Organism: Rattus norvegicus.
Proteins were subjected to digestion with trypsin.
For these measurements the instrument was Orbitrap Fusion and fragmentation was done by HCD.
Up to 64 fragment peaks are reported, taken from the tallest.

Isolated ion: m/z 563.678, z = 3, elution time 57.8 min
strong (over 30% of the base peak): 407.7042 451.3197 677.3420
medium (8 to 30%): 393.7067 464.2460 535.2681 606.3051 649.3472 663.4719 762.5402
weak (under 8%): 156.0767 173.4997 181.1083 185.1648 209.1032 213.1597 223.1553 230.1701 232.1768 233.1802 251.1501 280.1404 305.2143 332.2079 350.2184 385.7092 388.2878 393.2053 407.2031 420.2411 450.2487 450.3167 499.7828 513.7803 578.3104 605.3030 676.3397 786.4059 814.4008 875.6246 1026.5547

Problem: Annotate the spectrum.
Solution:
| m/z | ion |
|---|---|
| 451.3197 | y1 |
| 663.4719 | y3 |
| 762.5402 | y4 |
| 875.6246 | y5 |
| 420.2411 | b1 |
| 535.2681 | b2 |
| 606.3051 | b3 |
| 677.3420 | b4 |
| 814.4008 | b5 |
| 407.7042 | b5++ |
| 464.2460 | b6++ |
| 1026.5547 | b7 |
| 513.7803 | b7++ |
| 578.3104 | a3 |
| 649.3472 | a4 |
| 786.4059 | a5 |
| 181.1083 | AH-CO internal |
| 185.1648 | LV-CO internal |
| 209.1032 | AH internal |
| 213.1597 | LV internal |
| 223.1553 | HL-CO internal |
| 251.1501 | HL internal |
| 280.1404 | AAH internal |
| 350.2184 | HLV internal |
| 305.2143 | intact tag |

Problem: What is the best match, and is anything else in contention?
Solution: (tmtpro)-DDAAHLVVLK(tmtpro) (99%)